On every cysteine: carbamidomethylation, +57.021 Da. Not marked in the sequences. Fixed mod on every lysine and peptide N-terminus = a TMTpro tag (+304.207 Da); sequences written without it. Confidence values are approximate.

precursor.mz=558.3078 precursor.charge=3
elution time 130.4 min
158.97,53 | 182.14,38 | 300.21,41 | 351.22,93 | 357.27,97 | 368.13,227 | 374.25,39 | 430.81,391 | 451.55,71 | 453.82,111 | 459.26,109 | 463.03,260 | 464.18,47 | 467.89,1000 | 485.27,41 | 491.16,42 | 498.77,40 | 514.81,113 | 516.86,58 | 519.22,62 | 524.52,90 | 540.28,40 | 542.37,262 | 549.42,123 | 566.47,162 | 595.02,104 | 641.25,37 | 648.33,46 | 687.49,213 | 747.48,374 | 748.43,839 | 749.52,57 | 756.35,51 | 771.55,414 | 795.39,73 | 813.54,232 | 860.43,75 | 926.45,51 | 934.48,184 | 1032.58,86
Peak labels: 300.21 -> y3 +PAL, 357.27 -> y4 +G, 485.27 -> y5 +Q, 542.37 -> y6 +G, 756.35 -> y8 +DV, 813.54 -> y9 +G, 926.45 -> y10 +L, 648.33 -> b3 +LDD, 747.48 -> b4 +V, 374.25 -> b4 2+, 860.43 -> b5 +L, 430.81 -> b5 2+, 1032.58 -> b7 +GD, 516.86 -> b7 2+, 566.47 -> b8 2+ +V, 595.02 -> b9 2+ +G, 687.49 -> b11 2+ +QG, 771.55 -> b13 2+ +PA, 795.39 -> y9-H2O
Putative peptide: LDDVLGDVGQGPAL [0.99]
Modifications: only the fixed ones
Theoretical neutral mass: 1671.9004 Da
Error: +0.7 ppm
Explained intensity: 44%
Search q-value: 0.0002
Source protein: O-phosphoseryl-tRNA(Sec) selenium transferase (Sepsecs, Q6P6M7)
Species: Mus musculus
Precursor neutral mass: 1671.902 Da

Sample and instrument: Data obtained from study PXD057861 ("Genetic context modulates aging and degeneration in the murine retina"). Organism(s): Mus musculus. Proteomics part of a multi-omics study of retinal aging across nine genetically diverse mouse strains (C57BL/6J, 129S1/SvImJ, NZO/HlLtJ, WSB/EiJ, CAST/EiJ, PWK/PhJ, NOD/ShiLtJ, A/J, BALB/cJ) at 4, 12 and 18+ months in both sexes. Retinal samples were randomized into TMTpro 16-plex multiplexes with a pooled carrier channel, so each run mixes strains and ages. Sample conditions: material: retina; mixed conditions: nine mouse strains at 4, 12 and 18 months, both sexes, plus pooled carrier channel. Proteins were proteolysed with trypsin. Instrument: Orbitrap Eclipse; fragmentation: CID. The fragment scans are low resolution (about ±0.5 m/z).